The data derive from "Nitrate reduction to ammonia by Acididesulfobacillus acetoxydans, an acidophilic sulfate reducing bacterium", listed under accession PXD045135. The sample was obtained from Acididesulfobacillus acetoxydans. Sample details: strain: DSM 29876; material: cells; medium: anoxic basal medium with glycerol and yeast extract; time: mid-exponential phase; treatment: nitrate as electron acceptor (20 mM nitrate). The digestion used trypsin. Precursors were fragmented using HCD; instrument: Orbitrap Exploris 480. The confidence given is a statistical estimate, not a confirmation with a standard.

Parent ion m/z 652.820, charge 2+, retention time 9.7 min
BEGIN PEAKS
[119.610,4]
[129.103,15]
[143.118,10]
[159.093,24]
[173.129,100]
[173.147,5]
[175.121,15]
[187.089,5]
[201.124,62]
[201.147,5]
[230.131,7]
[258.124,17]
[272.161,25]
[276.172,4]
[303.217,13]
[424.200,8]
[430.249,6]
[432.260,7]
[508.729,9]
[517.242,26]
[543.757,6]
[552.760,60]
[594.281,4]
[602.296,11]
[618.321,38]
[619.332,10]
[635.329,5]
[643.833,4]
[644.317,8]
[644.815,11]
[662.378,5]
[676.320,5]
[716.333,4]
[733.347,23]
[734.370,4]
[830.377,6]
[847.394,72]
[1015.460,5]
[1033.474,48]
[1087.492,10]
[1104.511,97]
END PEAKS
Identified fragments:
175.121 y1 +R
303.217 y2 +K
432.260 y3 +E
618.321 y5 +GE
733.347 y6 +D
847.394 y7 +N
424.200 y7++
1033.474 y8 +W
517.242 y8++
1104.511 y9 +A
552.760 y9++
602.296 y10++ +V
201.124 b2 +TV
272.161 b3 +A
716.333 y6-NH3
830.377 y7-NH3
1015.460 y8-H2O
508.729 y8-NH3++
1087.492 y9-NH3
543.757 y9-H2O++
173.129 a2
230.131 int. AW-CO
258.124 int. AW
159.093 W immonium
Candidate peptides:
  TVAWNDGEEKR | 99%
PTMs: none
Theoretical neutral mass: 1303.6157 Da
Protein: Sigma-E processing peptidase SpoIIGA (DEACI_0182, A0A8S0X118)
Protein positions: 329-339
Protein's organism: Acididesulfobacillus acetoxydans
Measured neutral mass: 1303.625 Da